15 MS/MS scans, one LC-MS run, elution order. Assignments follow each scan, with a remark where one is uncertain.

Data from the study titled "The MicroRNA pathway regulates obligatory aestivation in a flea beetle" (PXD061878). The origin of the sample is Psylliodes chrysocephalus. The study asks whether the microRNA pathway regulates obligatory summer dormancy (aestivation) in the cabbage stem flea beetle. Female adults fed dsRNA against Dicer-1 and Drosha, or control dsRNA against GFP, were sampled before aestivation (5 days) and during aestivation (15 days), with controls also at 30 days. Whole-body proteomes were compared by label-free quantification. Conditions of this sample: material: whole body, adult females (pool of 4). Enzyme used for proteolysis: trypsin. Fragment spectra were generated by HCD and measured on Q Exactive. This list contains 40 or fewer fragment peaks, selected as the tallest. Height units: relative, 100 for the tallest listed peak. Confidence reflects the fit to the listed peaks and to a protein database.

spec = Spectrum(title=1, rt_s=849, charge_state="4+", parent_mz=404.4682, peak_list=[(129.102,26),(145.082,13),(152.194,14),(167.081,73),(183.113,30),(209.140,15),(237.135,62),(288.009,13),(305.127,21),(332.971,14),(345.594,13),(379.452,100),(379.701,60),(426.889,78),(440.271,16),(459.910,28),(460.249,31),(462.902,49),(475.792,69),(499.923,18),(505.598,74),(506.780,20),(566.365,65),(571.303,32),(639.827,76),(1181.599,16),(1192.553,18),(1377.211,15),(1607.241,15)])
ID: VHVHETERPRPEK isolated at M+1 (probable)
Modifications: none
Bond coverage: 5 of 12
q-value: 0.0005
Species: Psylliodes chrysocephalus
Explained peaks: 129.102 (y1-H2O); 209.140 (a2); 237.135 (b2); 379.452 (y12++++); 379.701 (y12++++ M+1); 426.889 (y10+++); 459.910 (y11+++); 460.249 (y11+++ M+1); 505.598 (y12+++); 506.780 (y8++); 571.303 (y9++); 639.827 (y10++)

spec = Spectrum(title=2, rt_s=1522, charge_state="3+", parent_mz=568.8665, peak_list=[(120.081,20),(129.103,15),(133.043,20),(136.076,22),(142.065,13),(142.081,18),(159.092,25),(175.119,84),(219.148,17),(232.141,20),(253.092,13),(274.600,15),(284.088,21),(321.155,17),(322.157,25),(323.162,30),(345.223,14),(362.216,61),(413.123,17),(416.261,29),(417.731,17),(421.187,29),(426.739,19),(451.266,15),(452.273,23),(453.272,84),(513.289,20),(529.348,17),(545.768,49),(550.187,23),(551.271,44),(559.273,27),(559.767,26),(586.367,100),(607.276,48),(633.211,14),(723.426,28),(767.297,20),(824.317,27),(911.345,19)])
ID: DHC(cam)YGC(cam)SGC(cam)WMDR isolated at M+1 (confident)
Modifications: carbamidomethylation on C3, carbamidomethylation on C6 and carbamidomethylation on C9
Bond coverage: 8 of 12
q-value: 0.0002
Species: Psylliodes chrysocephalus
Explained peaks: 133.043 (Imm-C(cam)); 136.076 (Imm-Y); 159.092 (Imm-W); 175.119 (y1); 253.092 (b2); 413.123 (b3); 421.187 (y3); 633.211 (b5); 767.297 (y5); 824.317 (y6); 911.345 (y7)

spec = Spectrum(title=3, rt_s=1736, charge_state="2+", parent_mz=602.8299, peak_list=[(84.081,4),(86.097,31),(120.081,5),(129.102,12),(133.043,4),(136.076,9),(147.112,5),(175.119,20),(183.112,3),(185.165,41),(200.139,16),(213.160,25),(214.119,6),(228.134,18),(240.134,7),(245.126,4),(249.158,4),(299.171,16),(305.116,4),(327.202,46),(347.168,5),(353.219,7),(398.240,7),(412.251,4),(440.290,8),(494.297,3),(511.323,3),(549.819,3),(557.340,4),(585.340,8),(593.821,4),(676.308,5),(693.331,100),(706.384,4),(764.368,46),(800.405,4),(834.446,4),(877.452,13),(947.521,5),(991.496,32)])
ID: LVNLAPSNGYR isolated at M+1 (confident)
Modifications: none
Bond coverage: 5 of 10
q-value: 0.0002
Species: Psylliodes chrysocephalus
Explained peaks: 86.097 (Imm-L/I); 136.076 (Imm-Y); 175.119 (y1); 185.165 (a2); 200.139 (internal-NL-CO); 213.160 (b2); 214.119 (internal-VN); 228.134 (internal-NL); 299.171 (internal-NLA); 327.202 (b3); 347.168 (y6++); 398.240 (internal-VNLA); 440.290 (b4); 494.297 (b5-NH3); 511.323 (b5); 676.308 (y6-NH3); 693.331 (y6); 764.368 (y7); 877.452 (y8); 991.496 (y9)

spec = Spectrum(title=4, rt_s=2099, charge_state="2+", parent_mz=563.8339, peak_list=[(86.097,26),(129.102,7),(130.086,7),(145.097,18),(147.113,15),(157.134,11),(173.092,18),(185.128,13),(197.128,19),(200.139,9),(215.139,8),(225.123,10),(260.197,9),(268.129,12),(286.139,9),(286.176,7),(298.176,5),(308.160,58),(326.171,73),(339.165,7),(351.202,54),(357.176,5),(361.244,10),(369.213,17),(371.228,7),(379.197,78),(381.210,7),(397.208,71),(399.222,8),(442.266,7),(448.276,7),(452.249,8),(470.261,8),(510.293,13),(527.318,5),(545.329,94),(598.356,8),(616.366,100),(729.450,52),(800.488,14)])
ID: TPTPINEILK isolated at M+1 (unlikely) / ELRQGPVTVK (unlikely)
The fragments do not clearly separate these candidates.
Explained peaks, assuming the first: 86.097 (Imm-L/I); 129.102 (y1-H2O); 130.086 (y1-NH3); 147.113 (y1); 260.197 (y2); 339.165 (internal-INE-H2O); 357.176 (internal-INE); 369.213 (a4); 379.197 (b4-H2O); 397.208 (b4); 470.261 (internal-INEI); 510.293 (b5); 598.356 (y5-H2O); 616.366 (y5); 729.450 (y6)

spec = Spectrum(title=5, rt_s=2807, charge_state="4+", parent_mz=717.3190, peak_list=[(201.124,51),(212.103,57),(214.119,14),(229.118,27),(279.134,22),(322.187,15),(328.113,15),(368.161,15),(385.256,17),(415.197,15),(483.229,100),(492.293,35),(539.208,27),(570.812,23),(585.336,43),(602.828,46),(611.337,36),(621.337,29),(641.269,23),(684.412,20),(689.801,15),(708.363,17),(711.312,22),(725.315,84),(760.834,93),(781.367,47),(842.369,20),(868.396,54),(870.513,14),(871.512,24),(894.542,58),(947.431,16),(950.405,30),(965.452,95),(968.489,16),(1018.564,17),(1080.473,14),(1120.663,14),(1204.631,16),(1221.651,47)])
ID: DITVC(cam)HMHTEGPAAYTDPSC(cam)EGIFR isolated at M+2 (confident)
Modifications: carbamidomethylation on C5 and carbamidomethylation on C20
Bond coverage: 13 of 24
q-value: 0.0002
Species: Psylliodes chrysocephalus
Explained peaks: 201.124 (a2); 229.118 (b2); 322.187 (y2); 483.229 (y8++); 492.293 (y4); 621.337 (y5); 641.269 (b11++); 689.801 (b12++); 725.315 (b13++); 760.834 (b14++); 781.367 (y6); 842.369 (b15++); 868.396 (y7); 947.431 (y8-H2O); 950.405 (b17++); 965.452 (y8); 1080.473 (y9)

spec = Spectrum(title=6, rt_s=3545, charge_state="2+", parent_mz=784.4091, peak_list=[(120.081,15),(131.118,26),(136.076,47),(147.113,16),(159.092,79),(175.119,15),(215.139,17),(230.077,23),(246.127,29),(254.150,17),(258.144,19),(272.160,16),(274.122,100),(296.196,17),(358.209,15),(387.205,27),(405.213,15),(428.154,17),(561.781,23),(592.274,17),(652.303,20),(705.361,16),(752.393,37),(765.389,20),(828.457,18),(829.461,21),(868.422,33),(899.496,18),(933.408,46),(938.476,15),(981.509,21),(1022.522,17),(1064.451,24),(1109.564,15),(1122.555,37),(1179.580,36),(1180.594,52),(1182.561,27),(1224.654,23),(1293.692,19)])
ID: LC(cam)IAQIYLMQGEK isolated at M+1 (confident)
Modifications: carbamidomethylation on C2
Bond coverage: 8 of 12
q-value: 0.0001
Species: Psylliodes chrysocephalus
Explained peaks: 136.076 (Imm-Y); 147.113 (y1); 246.127 (a2); 258.144 (y2-H2O); 274.122 (b2); 387.205 (b3); 405.213 (internal-QIY); 592.274 (y5); 705.361 (y6); 868.422 (y7); 981.509 (y8); 1109.564 (y9); 1180.594 (y10); 1293.692 (y11)

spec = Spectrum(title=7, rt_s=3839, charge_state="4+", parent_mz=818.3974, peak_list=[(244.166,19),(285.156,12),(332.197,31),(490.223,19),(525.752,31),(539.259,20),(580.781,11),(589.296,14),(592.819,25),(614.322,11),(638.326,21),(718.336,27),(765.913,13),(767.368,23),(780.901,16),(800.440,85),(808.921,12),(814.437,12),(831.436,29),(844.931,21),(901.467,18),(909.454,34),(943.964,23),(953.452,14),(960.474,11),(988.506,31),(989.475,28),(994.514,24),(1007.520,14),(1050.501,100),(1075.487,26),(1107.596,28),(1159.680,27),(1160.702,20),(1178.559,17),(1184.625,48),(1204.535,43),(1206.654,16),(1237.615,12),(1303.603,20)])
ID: N(deam)GQFVHILGHVSVGNQEC(cam)IQPWEVSYNR isolated at M+2 (likely) / NGQFVHILGHVSVGN(deam)QEC(cam)IQPWEVSYNR isolated at M+2 (unlikely)
Species: Psylliodes chrysocephalus
Explained peaks, assuming the first: 525.752 (y8++); 539.259 (y4); 580.781 (y9-H2O++); 638.326 (y5); 767.368 (y6); 780.901 (b15++); 844.931 (b16++); 909.454 (b17++); 953.452 (y7); 989.475 (b18++); 1050.501 (y8); 1178.559 (y9)

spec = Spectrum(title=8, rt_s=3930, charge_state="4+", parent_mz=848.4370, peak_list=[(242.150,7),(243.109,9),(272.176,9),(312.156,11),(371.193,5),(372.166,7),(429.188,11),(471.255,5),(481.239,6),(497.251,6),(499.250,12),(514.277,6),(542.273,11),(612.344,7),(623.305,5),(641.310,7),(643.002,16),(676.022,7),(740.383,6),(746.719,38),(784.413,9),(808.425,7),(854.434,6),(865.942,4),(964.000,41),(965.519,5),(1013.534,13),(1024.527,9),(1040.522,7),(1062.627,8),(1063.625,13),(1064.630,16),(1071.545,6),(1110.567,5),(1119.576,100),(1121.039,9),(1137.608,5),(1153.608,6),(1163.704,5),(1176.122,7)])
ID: GALEGALGGQWIPDVPVDGHGAGVIGGGIVGH(cam)GSAR (unlikely)
Explained peaks: 242.150 (b3); 243.109 (internal-GGQ); 312.156 (y6-H2O++); 371.193 (b4); 372.166 (internal-GQW); 429.188 (internal-GGQW); 471.255 (a6); 481.239 (b6-H2O); 499.250 (b6); 612.344 (b7); 623.305 (y6-H2O); 641.310 (y6); 643.002 (y21+++); 676.022 (y22+++); 740.383 (y7); 746.719 (y24+++); 784.413 (y25+++); 808.425 (y18++); 854.434 (b10); 865.942 (y19++); 964.000 (y21++); 1013.534 (y22++); 1024.527 (y11); 1040.522 (b11); 1110.567 (y24-H2O++); 1119.576 (y24++); 1137.608 (y12); 1153.608 (b12); 1176.122 (y25++)

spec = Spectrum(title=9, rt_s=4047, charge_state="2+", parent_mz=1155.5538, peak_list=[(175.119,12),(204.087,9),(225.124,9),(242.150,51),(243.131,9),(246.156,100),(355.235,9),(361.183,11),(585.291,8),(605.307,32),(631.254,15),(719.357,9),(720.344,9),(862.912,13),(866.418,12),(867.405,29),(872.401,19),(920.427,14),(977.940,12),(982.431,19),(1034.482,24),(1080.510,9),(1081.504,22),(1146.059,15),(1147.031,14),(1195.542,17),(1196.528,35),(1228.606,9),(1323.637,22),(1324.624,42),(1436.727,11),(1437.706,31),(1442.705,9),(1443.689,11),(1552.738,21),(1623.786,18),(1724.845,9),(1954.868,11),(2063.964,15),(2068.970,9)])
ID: none found

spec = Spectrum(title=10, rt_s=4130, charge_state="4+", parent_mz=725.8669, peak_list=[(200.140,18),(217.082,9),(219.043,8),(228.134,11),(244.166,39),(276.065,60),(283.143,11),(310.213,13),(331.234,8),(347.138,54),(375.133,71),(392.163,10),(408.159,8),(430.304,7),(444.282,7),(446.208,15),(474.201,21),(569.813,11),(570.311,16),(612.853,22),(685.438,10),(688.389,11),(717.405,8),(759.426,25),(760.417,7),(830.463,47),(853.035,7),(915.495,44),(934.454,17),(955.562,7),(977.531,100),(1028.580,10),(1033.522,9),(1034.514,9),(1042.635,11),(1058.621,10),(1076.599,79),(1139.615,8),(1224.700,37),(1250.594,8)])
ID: no peptide assigned

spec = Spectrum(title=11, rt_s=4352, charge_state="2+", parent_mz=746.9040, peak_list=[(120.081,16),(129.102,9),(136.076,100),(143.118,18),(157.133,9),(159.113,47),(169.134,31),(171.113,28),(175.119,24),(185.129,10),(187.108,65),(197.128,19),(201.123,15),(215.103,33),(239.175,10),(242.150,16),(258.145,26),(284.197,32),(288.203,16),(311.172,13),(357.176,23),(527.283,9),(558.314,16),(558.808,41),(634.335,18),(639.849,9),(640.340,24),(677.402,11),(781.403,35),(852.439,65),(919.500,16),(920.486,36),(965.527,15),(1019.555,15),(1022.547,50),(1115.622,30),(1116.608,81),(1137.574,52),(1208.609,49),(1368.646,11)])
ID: LGGLDALLFEC(cam)RK isolated at M+1 (unlikely) / LGLGDALLFEC(cam)RK isolated at M+1 (unlikely)
These differ by one swap of neighbours.
Explained peaks, assuming the first: 120.081 (Imm-F); 129.102 (y1-H2O); 143.118 (a2); 171.113 (b2); 527.283 (b6); 852.439 (y6); 965.527 (y7)

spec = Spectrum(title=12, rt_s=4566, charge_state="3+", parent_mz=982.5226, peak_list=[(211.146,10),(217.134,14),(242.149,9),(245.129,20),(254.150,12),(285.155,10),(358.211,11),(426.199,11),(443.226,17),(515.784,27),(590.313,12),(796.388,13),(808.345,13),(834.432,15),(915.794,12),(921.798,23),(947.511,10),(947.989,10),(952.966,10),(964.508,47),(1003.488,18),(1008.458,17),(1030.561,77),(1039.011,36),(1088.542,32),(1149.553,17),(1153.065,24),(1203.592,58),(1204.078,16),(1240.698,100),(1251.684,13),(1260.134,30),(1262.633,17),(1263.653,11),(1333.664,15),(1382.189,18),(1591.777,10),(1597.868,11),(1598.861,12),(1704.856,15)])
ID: ASLGNPEVTLHAADTNIPIPVMISLAGDK isolated at M+1 (possible)
Explained peaks: 211.146 (internal-IP); 242.149 (internal-LAG); 254.150 (b3-H2O); 285.155 (internal-LGN); 426.199 (b5-NH3); 443.226 (b5); 515.784 (y10++); 590.313 (y6); 796.388 (b16++); 834.432 (y8); 964.508 (b10-H2O); 1030.561 (y10); 1240.698 (y12); 1251.684 (y24++); 1591.777 (b16); 1704.856 (b17)

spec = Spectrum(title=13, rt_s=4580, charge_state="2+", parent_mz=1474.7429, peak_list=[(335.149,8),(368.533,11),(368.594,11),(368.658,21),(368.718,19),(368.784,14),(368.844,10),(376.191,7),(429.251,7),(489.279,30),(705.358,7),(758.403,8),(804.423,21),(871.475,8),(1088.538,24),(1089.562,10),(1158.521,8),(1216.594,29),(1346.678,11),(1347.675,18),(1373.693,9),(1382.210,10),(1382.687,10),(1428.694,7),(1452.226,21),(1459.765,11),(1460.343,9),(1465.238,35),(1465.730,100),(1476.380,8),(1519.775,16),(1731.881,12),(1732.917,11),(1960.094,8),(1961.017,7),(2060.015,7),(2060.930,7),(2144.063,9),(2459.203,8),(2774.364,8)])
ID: ALPFLTEVATQ(deam)QEFRPWEVSELSNR (unlikely) / ALPFLTEVATQQ(deam)EFRPWEVSELSNR (unlikely) / ALPFLTEVATQQEFRPWEVSELSNR isolated at M+1 (unlikely)
Explained peaks, assuming the first: 376.191 (y3); 429.251 (b4); 489.279 (y4); 705.358 (y6); 804.423 (y7); 871.475 (b8); 1216.594 (y10); 1373.693 (y23-H2O++); 1382.687 (y23++); 1465.730 (precursor-H2O++); 1519.775 (y12); 1732.917 (b15); 2060.015 (y17-H2O); 2060.930 (y17-NH3); 2774.364 (b24)

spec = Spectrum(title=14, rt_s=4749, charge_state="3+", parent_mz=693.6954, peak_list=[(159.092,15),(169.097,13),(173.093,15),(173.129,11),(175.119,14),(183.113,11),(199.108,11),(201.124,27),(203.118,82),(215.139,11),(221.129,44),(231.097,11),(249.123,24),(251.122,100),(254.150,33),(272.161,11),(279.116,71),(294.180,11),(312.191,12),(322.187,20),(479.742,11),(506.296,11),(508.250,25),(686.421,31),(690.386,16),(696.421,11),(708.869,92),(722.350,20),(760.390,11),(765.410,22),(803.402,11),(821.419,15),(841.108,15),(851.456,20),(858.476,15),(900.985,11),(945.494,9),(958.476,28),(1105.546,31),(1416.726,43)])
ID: PLANQATTQGLYSALDKC(cam)K (unlikely) / MIRNLSNM(ox)N(deam)KVATSIQNK (unlikely) / MIRN(deam)LSNM(ox)NKVATSIQNK (unlikely)
Explained peaks, assuming the first: 803.402 (y7-H2O); 821.419 (y7); 958.476 (b18-NH3++); 1416.726 (b14)

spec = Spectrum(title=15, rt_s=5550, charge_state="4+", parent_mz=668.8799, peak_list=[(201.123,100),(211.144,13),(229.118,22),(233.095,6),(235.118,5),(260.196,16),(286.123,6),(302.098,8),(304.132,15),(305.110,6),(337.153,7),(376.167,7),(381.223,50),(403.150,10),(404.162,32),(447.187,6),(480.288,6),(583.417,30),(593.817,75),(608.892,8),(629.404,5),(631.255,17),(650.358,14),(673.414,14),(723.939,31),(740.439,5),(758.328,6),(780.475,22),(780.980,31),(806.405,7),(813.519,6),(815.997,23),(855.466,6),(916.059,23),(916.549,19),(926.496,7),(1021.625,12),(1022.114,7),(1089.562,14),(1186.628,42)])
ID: DIDGETPISLALTEGLNHLVPILIK isolated at M+1 (probable)
Modifications: none
Bond coverage: 10 of 24
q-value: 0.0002
Species: Psylliodes chrysocephalus
Explained peaks: 201.123 (a2); 211.144 (internal-PI); 229.118 (b2); 260.196 (y2); 302.098 (internal-DGE); 583.417 (y5); 608.892 (y11++); 631.255 (b6); 673.414 (y12++); 723.939 (y13++); 780.475 (y14++); 780.980 (y14++ M+1); 815.997 (y15++); 916.059 (y17++)